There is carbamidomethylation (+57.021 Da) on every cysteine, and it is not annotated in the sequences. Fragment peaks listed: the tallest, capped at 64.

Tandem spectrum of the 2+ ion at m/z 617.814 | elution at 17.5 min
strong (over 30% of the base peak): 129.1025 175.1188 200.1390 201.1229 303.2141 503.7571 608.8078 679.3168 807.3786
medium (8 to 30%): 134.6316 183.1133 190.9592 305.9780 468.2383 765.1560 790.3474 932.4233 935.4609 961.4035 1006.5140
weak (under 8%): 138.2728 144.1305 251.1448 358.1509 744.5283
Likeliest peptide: EVAKQCTDKR, very strong, 99%
Formula: C49H87N17O18S
Intensity explained: 74%
Bond coverage: 6 of 9
Protein match: Vinculin (VCL, P18206)
Location: 1035-1044
Species: Homo sapiens
Peak identities:
175.12,y1
303.21,y2
679.32,y5
807.38,y6
935.46,y7
468.24,y7++
1006.51,y8
503.76,y8++
932.42,b8
790.35,y6-NH3
201.12,a2
608.81,prec-H2O++
200.14,int(AK)

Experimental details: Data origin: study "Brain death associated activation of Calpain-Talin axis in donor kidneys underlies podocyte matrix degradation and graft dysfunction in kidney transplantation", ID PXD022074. Biological source: Homo sapiens. Experimental condition: run type: fraction series; material: kidney cortex biopsy, pooled; fraction: gel slice 06. Proteolysis was carried out with trypsin. Instrument: Q Exactive HF.